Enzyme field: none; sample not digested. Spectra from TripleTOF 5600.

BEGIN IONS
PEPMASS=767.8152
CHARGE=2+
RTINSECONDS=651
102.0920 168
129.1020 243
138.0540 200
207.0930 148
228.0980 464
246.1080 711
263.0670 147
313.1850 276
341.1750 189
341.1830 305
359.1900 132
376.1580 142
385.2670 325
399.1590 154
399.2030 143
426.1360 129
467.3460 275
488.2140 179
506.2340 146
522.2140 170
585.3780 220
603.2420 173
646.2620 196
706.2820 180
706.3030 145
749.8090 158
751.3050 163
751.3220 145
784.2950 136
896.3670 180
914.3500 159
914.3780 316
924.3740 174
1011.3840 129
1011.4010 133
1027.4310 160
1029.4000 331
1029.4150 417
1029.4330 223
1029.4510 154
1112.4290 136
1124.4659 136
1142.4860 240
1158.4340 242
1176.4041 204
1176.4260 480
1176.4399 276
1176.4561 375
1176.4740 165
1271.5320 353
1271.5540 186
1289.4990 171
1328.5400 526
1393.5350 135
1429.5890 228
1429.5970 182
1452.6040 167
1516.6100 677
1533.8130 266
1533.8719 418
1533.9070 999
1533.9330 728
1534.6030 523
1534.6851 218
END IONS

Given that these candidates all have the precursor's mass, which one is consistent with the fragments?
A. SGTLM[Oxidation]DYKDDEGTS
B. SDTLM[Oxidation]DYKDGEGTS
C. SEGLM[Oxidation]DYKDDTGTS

Option: A; peptide: SGTLM[Oxidation]DYKDDEGTS.

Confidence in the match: 99%
Interpreted peaks: 751.3050 y7 | 376.1580 y7++ | 914.3780 y8 | 1029.4000 y9 | 1176.4399 y10 | 1289.4990 y11 | 246.1080 b3 | 359.1900 b4 | 506.2340 b5 | 1027.4310 b9 | 1142.4860 b10 | 1271.5320 b11 | 1328.5400 b12 | 1429.5890 b13 | 896.3670 y8-H2O | 1011.3840 y9-H2O | 1158.4340 y10-H2O | 228.0980 b3-H2O | 341.1830 b4-H2O | 488.2140 b5-H2O | 603.2420 b6-H2O | 1124.4659 b10-H2O | 706.2820 b13-H2O++ | 426.1360 internal M[Oxidation]DY